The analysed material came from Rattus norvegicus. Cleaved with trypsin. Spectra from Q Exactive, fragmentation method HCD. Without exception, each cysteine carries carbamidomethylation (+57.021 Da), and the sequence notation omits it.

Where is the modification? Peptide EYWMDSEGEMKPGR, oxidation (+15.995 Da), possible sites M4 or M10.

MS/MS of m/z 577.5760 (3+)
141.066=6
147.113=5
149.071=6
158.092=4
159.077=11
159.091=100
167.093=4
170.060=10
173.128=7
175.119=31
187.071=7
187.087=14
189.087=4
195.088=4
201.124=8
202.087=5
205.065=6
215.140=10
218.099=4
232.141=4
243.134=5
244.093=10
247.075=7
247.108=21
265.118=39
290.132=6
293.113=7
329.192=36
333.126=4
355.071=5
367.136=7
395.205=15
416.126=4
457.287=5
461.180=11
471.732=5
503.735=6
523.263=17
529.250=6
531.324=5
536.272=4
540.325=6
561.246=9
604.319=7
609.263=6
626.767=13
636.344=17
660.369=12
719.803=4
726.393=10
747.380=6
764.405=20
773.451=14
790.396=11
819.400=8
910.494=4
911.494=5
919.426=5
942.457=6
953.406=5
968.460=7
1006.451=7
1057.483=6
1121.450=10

The site is M10: EYWMDSEGEM(ox)KPGR. A fit to y10(2+) at 561.246, y7 at 790.396 and y9 at 1006.451 is obtained with M10 and not with M4.

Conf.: 99%
Peak labels:
mz,ion
159.09,immonium W
265.12,a2
329.19,y3
175.12,y1
626.77,y11(2+)
159.08,int. EG-CO
790.40,y7
461.18,b3-H2O
561.25,y10(2+)
1006.45,y9
187.07,int. EG
604.32,y5
247.08,int. MD
293.11,b2
540.33,y5-CH4SO
942.46,y9-CH4SO
1057.48,y10-CH4SO
503.74,y9(2+)
529.25,y10-CH4SO(2+)
457.29,y4
919.43,y8
471.73,y9-CH4SO(2+)
719.80,y12(2+)
158.09,y1-NH3
232.14,y2